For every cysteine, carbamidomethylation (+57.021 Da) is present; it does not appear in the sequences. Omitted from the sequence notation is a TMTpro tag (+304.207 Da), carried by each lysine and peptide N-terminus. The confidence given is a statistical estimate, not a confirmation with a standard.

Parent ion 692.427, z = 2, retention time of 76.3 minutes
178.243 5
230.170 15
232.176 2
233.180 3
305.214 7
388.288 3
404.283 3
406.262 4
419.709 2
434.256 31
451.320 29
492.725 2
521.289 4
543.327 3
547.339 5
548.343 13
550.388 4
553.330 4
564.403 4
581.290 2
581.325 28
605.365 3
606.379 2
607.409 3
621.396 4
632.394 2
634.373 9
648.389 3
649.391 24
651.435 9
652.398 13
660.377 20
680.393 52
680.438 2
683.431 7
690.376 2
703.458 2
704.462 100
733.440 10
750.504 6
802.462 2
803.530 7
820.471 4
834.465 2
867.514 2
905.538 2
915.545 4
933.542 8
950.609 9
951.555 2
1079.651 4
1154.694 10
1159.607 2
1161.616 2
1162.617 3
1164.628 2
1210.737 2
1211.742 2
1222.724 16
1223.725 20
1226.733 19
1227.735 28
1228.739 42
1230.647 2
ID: EFVPGVK
Probability: 99%
PTMs: only the fixed ones; Monoisotopic mass: 1382.8419 Da; Share of listed intensity explained: 46%; Cleavages seen: 6 of 6; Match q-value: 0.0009; Residues whose order the peaks leave open: none
Ions assigned: 305.214 [tag ion] | 406.262 [a1] | 434.256 [b1] | 451.320 [y1] | 550.388 [y2] | 553.330 [a2] | 581.325 [b2] | 607.409 [y3] | 652.398 [a3] | 680.393 [b3] | 704.462 [y4] | 803.530 [y5] | 834.465 [b5] | 905.538 [a6] | 933.542 [b6]

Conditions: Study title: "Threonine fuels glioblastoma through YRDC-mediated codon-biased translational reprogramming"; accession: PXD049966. The analysed material came from Homo sapiens. Sample details: strain: GSC456; material: glioblastoma stem cells; health: glioblastoma; fraction: 04. Cleaved with trypsin. Fragmentation: HCD; instrument: Orbitrap Fusion Lumos.